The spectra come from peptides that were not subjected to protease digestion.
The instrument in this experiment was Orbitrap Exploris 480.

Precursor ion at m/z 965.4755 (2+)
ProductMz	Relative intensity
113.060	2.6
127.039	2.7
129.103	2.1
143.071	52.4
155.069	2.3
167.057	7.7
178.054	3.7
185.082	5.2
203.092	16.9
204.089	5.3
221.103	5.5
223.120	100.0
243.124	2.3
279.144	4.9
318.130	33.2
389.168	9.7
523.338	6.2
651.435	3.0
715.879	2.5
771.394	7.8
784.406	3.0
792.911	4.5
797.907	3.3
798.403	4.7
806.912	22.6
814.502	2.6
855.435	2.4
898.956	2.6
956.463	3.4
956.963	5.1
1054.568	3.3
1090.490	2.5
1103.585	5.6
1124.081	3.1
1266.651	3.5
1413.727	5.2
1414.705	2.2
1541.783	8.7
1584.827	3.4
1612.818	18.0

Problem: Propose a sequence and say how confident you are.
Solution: RGPLVKYSSDYFQAPSD
Conf.: 99%

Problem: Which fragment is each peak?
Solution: 318.130 -> y3 | 389.168 -> y4 | 523.338 -> b5 | 651.435 -> b6 | 814.502 -> b7 | 1103.585 -> b10 | 1266.651 -> b11 | 1413.727 -> b12 | 1541.783 -> b13 | 771.394 -> b13²⁺ | 1612.818 -> b14 | 806.912 -> b14²⁺ | 855.435 -> b15²⁺ | 898.956 -> b16²⁺ | 797.907 -> b14-H2O²⁺ | 798.403 -> b14-NH3²⁺ | 1584.827 -> a14 | 956.463 -> prec-H2O²⁺ | 956.963 -> prec-NH3²⁺

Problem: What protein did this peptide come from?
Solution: Galectin-3-binding protein (LGALS3BP, Q08380), residues 436 to 452.